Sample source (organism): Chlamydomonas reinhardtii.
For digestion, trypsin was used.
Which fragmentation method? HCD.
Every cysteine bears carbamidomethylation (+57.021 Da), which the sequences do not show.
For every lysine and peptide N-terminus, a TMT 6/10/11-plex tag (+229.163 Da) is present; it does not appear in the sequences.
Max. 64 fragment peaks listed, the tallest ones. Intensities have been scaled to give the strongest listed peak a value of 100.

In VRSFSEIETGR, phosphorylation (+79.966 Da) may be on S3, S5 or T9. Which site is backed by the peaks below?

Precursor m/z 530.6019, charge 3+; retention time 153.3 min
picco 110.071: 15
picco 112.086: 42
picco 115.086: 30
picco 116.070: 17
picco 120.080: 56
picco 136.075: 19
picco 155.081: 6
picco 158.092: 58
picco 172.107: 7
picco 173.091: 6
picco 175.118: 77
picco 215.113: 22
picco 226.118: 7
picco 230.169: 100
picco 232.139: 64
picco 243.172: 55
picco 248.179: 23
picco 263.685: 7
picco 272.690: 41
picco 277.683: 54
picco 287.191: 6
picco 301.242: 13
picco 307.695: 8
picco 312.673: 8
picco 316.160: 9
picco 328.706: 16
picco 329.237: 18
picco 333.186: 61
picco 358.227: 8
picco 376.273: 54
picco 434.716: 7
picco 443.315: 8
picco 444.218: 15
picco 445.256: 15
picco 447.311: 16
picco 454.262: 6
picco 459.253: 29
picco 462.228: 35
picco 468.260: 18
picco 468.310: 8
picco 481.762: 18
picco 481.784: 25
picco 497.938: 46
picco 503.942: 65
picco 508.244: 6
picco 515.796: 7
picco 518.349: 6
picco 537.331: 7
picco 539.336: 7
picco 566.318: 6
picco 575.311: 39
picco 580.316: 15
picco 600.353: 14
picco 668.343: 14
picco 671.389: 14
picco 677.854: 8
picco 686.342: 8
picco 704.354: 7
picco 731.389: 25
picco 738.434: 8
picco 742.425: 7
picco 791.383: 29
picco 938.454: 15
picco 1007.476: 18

Localization to S3 is in line with y7 at 791.383 and y8 at 938.454; localization to S5 is not. When tested against y3 at 333.186, y4 at 462.228 and y5 at 575.311, the placement at S3 holds and the placement at T9 does not. Result: site S3, VRS(+79.97)FSEIETGR.

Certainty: high, 99%
Matched peaks: imm. R-17 (112.086); imm. F (120.080); y1-17 (158.092); y1 (175.118); y2-17 (215.113); tag ion (230.169); y2 (232.139); b2^2 (243.172); b3-98^2 (277.683); a1 (301.242); y3-17 (316.160); b1 (329.237); y3 (333.186); b5-18^2 (434.716); y4-18 (444.218); b6-98^2 (459.253); y4 (462.228); b2-17 (468.310); parent-98^3 (497.938); b6^2 (508.244); b7-98^2 (515.796); y5 (575.311); b8-98^2 (580.316); y6-18 (686.342); y6 (704.354); y7 (791.383); y8 (938.454); y9-98 (1007.476)